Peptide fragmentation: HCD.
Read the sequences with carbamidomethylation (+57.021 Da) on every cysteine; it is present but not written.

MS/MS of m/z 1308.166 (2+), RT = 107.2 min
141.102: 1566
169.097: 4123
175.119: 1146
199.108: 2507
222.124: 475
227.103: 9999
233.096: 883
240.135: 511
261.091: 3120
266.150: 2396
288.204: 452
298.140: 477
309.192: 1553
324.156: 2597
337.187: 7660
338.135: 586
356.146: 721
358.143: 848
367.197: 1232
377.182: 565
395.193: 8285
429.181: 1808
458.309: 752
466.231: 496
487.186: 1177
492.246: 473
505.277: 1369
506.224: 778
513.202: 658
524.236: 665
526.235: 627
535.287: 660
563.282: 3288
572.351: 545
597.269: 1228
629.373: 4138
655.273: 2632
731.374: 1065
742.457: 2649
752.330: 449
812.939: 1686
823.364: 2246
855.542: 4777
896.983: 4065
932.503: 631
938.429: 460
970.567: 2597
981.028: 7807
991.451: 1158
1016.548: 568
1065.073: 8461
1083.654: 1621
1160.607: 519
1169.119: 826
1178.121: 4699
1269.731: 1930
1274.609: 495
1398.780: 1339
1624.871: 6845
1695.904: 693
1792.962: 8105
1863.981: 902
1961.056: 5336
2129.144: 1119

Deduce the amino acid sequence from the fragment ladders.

Neutral precursor mass: 2614.317 Da, from m/z 1308.166 at charge 2+.

y ions: C-terminus first, starting mass water plus a proton (19.018):
y1 175.119: +156.101 = R
y2 288.204: +113.085 = L/I
y4 458.309: +170.105 = a mass that would fit A + V, or G + L/I
y5 572.351: +114.042 = N
y6 629.373: +57.022 = G
y7 742.457: +113.084 = L/I
y8 855.542: +113.085 = L/I
y9 970.567: +115.025 = D
y10 1083.654: +113.087 = L/I
y11 1269.731: +186.077 = W
y12 1398.780: +129.049 = E
y14 1624.871: +226.091 = a mass that would fit E + P
y15 1695.904: +71.033 = A
y16 1792.962: +97.058 = P
y17 1863.981: +71.019 = A
Difference between MH+ and the last y ion: 751.34 = a gap, not read here

b ladder from the N-terminus, baseline proton = 1.007:
b2 261.091: +260.084 = a mass that would fit E + M
b3 358.143: +97.052 = P
b4 487.186: +129.043 = E
b6 655.273: +168.087 = a mass that would fit A + P
b7 752.330: +97.057 = P
b8 823.364: +71.034 = A
b10 991.451: +168.087 = a mass that would fit A + P

That gives <gap 260.084>PE<gap 168.087>PAPA<gap 226.091>EWLDLLGN<gap 170.105>LR; these steps do not settle the rest. Each L may be isoleucine.

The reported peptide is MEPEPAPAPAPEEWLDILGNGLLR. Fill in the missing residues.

ME accounts for the 260.084 gap (calc. 260.083).
PA accounts for the 168.087 gap (calc. 168.090).
PE accounts for the 226.091 gap (calc. 226.095).
GL accounts for the 170.105 gap (calc. 170.106).
Peptide mass: 2614.310 Da (calculated).

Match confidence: confident
Peak identities: 227.103 = internal EP | 1065.073 = y20++ | 395.193 = internal PEPA | 1792.962 = y16 | 981.028 = y18++ | 337.187 = internal PAPA | 1624.871 = y14 | 1961.056 = y18 | 855.542 = y8 | 1178.121 = y22++ | 629.373 = y6 | 169.097 = internal PA | 896.983 = y16++ | 563.282 = internal PEPAPA | 261.091 = b2 | 742.457 = y7 | 655.273 = b6 | 324.156 = internal PEP | 970.567 = y9 | 199.108 = internal EP-CO | 266.150 = internal PAP | 823.364 = b8 | 1269.731 = y11 | 812.939 = y14++ | 1083.654 = y10 | 141.102 = internal PA-CO | 505.277 = internal PAPAPA | 1398.780 = y12 | 487.186 = b4 | 991.451 = b10 | 175.119 = y1 | 2129.144 = y20 | 1863.981 = y17 | 233.096 = a2 | 358.143 = b3 | 1169.119 = y22-H2O++ | 458.309 = y4 | 356.146 = internal EPE | 1695.904 = y15 | 524.236 = internal PAPEE | 932.503 = y17++ | 338.135 = internal EPE-H2O | 1016.548 = y19++ | 572.351 = y5 | 240.135 = internal APA | 298.140 = internal EPA | 492.246 = internal PEPAP | 288.204 = y2 | 752.330 = b7